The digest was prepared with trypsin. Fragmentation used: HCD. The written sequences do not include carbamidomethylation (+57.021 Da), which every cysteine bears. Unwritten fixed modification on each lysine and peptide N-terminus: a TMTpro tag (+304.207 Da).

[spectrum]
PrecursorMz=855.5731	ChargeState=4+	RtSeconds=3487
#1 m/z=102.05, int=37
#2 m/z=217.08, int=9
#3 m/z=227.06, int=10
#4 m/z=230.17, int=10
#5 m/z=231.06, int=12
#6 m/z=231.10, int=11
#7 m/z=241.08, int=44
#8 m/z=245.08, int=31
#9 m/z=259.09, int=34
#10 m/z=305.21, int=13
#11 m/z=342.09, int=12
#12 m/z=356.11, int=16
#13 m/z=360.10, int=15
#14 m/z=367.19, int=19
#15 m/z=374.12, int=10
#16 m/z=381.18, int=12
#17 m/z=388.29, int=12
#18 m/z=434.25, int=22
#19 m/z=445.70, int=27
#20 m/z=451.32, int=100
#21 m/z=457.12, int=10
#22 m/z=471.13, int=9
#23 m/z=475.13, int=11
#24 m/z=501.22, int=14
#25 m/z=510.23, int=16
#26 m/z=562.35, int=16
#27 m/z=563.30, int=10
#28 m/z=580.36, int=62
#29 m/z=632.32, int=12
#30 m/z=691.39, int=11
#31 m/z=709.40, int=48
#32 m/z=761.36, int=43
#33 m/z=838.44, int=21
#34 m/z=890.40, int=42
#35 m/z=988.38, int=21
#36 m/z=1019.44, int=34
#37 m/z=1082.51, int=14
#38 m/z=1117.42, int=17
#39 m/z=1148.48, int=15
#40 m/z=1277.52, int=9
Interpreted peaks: 451.32 [y1+], 580.36 [y2+], 709.40 [y3+], 838.44 [y4+], 1082.51 [y6+], 434.25 [b1+], 563.30 [b2+], 988.38 [b5+], 1117.42 [b6+], 562.35 [y2-H2O+], 691.39 [y3-H2O+], 632.32 [b3-H3PO4+], 761.36 [b4-H3PO4+], 890.40 [b5-H3PO4+], 1019.44 [b6-H3PO4+], 1148.48 [b7-H3PO4+], 1277.52 [b8-H3PO4+], 217.08 [int ED-CO], 227.06 [int ED-H2O], 231.06 [int DD], 231.10 [int EE-CO], 241.08 [int EE-H2O], 245.08 [int ED], 259.09 [int EE], 342.09 [int EDD-H2O], 356.11 [int EED-H2O], 360.10 [int EDD], 374.12 [int EED], 475.13 [int DDED], 102.05 [immonium E], 305.21 [whole tag]
Sequence: EES[+79.9663]EEEEEDDEDDDEEDEEEEK 0.99
Modifications: phosphorylation on S3
Chemical formula: C119[13C]14H198N25[15N]4O73P
Calculated mass: 3418.2761 Da
Precursor mass error: -3.8 ppm
Matched intensity: 86%
Bond coverage: 9 of 21
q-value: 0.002
Observed mass: 3418.263 Da
Stretches of unproven order: S3-E5, E7-E16, D17-E18